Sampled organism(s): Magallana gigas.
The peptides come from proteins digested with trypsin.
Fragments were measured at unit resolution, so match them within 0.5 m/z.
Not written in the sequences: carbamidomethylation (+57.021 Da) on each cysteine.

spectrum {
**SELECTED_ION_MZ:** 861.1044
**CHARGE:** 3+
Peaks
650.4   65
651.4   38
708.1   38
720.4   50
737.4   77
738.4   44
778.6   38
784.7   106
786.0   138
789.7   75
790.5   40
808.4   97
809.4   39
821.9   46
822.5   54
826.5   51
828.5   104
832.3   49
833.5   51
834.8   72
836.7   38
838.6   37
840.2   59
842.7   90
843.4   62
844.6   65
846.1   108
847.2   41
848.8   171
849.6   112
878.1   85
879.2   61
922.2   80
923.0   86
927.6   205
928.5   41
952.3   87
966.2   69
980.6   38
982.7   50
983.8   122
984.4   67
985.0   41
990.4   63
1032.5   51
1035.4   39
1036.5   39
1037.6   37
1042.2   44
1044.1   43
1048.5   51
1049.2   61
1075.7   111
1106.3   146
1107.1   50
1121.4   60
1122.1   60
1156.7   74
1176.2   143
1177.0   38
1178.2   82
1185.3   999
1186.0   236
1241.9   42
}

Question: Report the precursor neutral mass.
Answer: The neutral mass is 2580.291 Da, from (m/z − 1.00728) × 3.

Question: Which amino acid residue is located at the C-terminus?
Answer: The residue is arginine (R).

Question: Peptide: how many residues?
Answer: Length: 21 residues.

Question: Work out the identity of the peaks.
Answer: 846.1 y13(2+); 927.6 y14(2+); 1106.3 y17(2+); 1185.3 y19(2+); 1176.2 y19-H2O(2+)

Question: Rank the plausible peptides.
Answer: VLGTDELYLYIQNYQIDLDHR
Assignment confidence: high, 99%
Other candidates: none

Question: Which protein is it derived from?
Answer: non-specific serine/threonine protein kinase (CGI_10009680, K1PUX5), residues 246 to 266.

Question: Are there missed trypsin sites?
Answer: No.